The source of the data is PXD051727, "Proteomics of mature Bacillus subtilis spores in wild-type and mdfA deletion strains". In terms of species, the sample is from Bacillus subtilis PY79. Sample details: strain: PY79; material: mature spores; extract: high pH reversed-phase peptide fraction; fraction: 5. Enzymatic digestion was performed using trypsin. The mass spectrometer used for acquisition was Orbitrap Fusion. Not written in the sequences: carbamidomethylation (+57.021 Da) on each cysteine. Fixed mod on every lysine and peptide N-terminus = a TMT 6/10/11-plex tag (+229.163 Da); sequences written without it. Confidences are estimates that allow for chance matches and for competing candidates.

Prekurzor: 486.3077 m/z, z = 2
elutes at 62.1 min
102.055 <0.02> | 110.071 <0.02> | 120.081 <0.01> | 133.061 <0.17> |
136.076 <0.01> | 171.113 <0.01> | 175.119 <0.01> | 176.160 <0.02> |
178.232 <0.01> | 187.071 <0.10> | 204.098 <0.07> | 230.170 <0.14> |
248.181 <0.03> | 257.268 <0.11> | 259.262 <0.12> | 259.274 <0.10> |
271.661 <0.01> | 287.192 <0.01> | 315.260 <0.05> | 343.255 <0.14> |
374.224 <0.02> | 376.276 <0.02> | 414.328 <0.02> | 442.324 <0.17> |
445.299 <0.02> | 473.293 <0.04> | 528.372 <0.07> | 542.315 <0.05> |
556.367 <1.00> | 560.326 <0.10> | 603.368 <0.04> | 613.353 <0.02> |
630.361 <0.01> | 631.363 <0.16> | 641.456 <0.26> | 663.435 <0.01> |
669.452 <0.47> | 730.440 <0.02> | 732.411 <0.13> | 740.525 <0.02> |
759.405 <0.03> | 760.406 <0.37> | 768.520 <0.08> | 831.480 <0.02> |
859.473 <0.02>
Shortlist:
* LVNIVAN	0.99
Modified residues: only the fixed ones
Formula: C41[13C]4H79N10[15N]O12
Precursor error: -0.6 ppm
Cleavages seen: 6 of 6
From protein: Leucine--tRNA ligase (leuS, P36430)
Residues: 798-804
Measured neutral mass: 970.601 Da
Order not fixed by the main ion series: none
Peak identities: {"b3": 556.367, "b4": 669.452, "a4": 641.456, "y1": 133.061, "b2": 442.324, "b1": 343.255, "whole tag": 230.170, "y2-NH3": 187.071, "b5": 768.520, "a3": 528.372, "y2": 204.098, "a1": 315.260, "a2": 414.328, "a5": 740.525, "internal VA": 171.113}